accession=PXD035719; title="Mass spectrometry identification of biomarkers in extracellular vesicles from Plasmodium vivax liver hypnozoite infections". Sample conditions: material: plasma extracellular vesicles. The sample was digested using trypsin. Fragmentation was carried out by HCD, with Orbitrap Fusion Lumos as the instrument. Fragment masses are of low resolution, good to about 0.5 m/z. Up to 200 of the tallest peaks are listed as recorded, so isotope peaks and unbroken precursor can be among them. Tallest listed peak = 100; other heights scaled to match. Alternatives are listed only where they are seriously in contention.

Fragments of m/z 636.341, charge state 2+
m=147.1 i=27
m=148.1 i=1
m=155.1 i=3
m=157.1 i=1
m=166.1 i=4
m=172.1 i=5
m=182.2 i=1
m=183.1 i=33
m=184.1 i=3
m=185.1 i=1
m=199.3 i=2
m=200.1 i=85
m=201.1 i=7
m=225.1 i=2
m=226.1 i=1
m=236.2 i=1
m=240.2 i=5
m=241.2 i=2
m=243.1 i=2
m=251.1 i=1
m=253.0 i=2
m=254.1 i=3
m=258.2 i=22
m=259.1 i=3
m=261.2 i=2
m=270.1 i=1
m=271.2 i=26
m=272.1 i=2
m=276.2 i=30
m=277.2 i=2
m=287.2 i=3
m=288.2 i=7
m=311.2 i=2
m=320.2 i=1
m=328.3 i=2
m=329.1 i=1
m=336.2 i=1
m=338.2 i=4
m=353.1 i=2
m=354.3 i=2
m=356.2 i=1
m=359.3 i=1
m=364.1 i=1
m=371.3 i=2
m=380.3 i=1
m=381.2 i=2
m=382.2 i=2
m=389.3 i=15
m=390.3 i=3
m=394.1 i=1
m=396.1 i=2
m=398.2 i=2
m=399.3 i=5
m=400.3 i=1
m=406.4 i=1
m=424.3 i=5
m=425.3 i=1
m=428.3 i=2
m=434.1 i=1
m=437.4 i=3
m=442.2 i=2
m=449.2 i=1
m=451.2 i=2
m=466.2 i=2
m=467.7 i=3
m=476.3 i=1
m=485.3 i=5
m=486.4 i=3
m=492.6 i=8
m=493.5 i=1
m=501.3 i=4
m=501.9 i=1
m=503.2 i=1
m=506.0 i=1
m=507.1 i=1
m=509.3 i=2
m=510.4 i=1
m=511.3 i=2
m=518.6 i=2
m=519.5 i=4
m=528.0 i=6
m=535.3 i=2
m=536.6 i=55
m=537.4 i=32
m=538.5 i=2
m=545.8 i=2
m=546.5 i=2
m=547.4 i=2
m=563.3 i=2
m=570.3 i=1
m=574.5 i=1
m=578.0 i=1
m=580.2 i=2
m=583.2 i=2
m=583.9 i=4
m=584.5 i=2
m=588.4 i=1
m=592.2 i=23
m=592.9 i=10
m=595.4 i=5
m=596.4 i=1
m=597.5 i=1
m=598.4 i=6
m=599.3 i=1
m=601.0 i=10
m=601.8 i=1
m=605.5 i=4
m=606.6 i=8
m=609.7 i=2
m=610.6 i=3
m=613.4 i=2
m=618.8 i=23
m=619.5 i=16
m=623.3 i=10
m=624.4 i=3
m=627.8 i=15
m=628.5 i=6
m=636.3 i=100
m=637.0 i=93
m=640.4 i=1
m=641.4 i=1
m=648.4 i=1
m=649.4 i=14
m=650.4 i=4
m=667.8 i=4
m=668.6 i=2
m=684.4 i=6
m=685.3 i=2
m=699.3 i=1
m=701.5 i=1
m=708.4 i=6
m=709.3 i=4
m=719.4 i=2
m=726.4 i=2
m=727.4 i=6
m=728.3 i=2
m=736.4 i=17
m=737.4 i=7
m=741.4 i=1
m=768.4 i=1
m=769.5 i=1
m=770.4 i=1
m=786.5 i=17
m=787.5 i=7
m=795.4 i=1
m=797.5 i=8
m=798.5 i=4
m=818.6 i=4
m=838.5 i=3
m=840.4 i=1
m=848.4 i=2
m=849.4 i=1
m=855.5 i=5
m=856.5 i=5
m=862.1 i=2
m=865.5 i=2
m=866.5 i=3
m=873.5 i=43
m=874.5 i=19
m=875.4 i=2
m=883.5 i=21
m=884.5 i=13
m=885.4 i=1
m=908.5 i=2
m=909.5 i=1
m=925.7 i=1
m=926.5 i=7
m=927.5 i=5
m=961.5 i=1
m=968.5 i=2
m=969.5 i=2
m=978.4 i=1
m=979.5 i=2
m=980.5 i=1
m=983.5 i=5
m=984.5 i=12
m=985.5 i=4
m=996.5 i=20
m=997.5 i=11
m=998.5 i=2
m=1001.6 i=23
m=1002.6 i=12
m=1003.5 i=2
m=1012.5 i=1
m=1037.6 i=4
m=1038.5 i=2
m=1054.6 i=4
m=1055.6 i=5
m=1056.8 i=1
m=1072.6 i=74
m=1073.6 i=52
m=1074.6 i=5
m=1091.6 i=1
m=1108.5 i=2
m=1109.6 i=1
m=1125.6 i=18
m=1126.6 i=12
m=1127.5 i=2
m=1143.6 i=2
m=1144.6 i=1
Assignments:
147.1 y1
276.2 y2
389.3 y3
649.4 y5
786.5 y6
873.5 y7
1001.6 y8
1072.6 y9
601.0 y10(2+)
200.1 b2
271.2 b3
399.3 b4
623.3 b6
736.4 b7
883.5 b8
996.5 b9
1125.6 b10
258.2 y2-H2O
983.5 y8-H2O
984.5 y8-NH3
1054.6 y9-H2O
1055.6 y9-NH3
183.1 b2-NH3
254.1 b3-NH3
381.2 b4-H2O
719.4 b7-NH3
865.5 b8-H2O
866.5 b8-NH3
1108.5 b10-NH3
172.1 a2
243.1 a3
536.6 y9(2+) or y4
390.3 y3+i
400.3 b4+i
624.4 b6+i
650.4 y5+i
737.4 b7+i
787.5 y6+i
874.5 y7+i
884.5 b8+i
985.5 y8-NH3+i
997.5 b9+i
1002.6 y8+i
1073.6 y9+i
1109.6 b10-NH3+i
1126.6 b10+i
Putative peptide: AQAQSHIFIEK
Certainty: 99%
Mods: none
Cleavages seen: 10 of 10
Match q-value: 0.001
Measured neutral mass: 1270.667 Da
Residues whose order the peaks leave open: none